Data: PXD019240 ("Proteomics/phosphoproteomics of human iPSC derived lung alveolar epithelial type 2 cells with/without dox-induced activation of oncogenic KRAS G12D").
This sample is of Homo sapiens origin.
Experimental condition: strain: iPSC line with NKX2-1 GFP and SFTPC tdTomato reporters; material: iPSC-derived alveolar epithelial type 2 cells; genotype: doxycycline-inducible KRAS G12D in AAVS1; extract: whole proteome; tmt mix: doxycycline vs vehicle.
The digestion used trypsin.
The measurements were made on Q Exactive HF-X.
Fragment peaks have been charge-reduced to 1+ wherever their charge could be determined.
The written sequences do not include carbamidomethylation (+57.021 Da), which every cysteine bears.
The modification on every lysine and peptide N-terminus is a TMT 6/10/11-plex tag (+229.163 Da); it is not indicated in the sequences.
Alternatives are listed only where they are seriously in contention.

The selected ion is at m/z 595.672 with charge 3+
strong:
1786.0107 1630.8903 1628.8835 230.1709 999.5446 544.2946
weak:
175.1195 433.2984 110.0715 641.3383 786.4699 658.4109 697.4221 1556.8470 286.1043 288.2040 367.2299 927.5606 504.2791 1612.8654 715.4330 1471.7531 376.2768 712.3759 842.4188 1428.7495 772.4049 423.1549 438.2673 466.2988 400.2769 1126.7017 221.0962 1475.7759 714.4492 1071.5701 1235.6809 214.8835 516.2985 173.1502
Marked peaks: 376.28 y1, 433.30 y2, 658.41 y4, 715.43 y5, 786.47 y6, 1071.57 y9, 400.28 b2, 714.45 b5, 999.54 b8, 697.42 b5-NH3, 286.10 int. P[Oxidation]GD, 230.17 tag ion
Candidates:
#1 GLTGRP[Oxidation]GDAGPQGK (medium, 70%)
#2 anything else (very low, 30%)